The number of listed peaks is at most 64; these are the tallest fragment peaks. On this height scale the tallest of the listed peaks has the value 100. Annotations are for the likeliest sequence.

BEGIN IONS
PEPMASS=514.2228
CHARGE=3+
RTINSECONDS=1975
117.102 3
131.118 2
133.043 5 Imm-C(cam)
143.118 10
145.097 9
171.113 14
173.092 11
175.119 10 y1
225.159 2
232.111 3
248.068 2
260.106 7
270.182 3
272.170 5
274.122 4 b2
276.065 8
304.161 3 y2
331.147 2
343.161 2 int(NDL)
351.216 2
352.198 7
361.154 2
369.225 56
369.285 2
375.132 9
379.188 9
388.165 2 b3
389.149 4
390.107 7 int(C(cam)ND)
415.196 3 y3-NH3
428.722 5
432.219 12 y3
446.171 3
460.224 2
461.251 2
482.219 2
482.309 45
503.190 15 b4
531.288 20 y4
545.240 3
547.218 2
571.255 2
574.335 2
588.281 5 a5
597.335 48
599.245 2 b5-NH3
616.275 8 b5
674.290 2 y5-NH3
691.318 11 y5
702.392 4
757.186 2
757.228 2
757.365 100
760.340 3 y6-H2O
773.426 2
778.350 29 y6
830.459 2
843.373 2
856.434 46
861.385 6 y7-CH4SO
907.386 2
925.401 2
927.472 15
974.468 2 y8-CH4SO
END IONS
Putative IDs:
* LC(cam)NDLM(ox)SC(cam)VQER (prob. 99%)
Mods: carbamidomethylation on C2, oxidation on M6 and carbamidomethylation on C8 | Chemical formula: C59H101N19O23S3 | Error: -0.9 ppm | Matched intensity: 24% | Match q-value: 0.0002 | From protein: Protein kinase C and casein kinase substrate in neurons protein 1 (Pacsin1, Q9Z0W5) | Position in protein: 35-46 | Organism: Rattus norvegicus
Likely interfering peptide: TAVC(cam)DIPPR, 2+, precursor 514.76. Ions: b2 (173.092), y2 (272.170), y3 (369.225), y4 (482.309), b5 (547.218), y5 (597.335), y6 (757.365), y7 (856.434), y8 (927.472)

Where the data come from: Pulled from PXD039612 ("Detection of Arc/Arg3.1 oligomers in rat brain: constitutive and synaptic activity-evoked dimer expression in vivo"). Sample origin: Rattus norvegicus. The enzyme used for digestion was trypsin. Recorded with HCD fragmentation (instrument: Orbitrap Exploris 480).